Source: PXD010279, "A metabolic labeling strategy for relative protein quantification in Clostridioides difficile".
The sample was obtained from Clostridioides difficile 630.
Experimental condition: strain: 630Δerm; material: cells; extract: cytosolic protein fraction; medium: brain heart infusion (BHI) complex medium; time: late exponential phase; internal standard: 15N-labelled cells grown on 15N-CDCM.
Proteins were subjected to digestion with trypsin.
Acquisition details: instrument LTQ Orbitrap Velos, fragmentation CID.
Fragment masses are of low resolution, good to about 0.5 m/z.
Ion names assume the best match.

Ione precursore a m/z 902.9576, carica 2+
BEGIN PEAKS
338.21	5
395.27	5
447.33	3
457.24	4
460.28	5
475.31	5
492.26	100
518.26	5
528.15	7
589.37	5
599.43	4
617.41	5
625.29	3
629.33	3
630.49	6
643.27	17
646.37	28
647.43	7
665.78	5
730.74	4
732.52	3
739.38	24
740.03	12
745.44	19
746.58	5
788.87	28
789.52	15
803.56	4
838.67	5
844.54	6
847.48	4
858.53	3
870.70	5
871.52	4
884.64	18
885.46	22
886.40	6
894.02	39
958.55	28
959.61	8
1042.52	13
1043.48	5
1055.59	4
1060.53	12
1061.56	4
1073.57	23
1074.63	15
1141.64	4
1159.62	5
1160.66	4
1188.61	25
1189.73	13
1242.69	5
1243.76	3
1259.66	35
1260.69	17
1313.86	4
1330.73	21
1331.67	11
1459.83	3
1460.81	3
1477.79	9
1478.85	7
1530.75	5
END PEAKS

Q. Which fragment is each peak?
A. 447.33 = a4, 457.24 = b4-H2O, 460.28 = y4, 475.31 = b4, 518.26 = a5, 599.43 = b6-H2O, 617.41 = b6, 629.33 = y6-NH3, 630.49 = y12²⁺, 646.37 = y6, 647.43 = y6+i, 665.78 = y13²⁺, 732.52 = b7, 739.38 = y14²⁺, 745.44 = y7, 746.58 = y7+i, 788.87 = y15²⁺, 838.67 = y16²⁺, 844.54 = y8, 847.48 = b8, 894.02 = prec-H2O²⁺, 958.55 = y9, 959.61 = y9+i, 1042.52 = b10-H2O, 1055.59 = y10-H2O, 1060.53 = b10, 1061.56 = b10+i, 1073.57 = y10, 1074.63 = y10+i, 1141.64 = b11-H2O, 1159.62 = b11, 1160.66 = b11+i, 1188.61 = y11, 1189.73 = y11+i, 1242.69 = y12-NH3, 1243.76 = y12-NH3+i, 1259.66 = y12, 1260.69 = y12+i, 1330.73 = y13, 1331.67 = y13+i, 1477.79 = y14, 1478.85 = y14+i, 1530.75 = b15

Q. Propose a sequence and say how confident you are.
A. EVVFAADDNVVGENAKK (99%)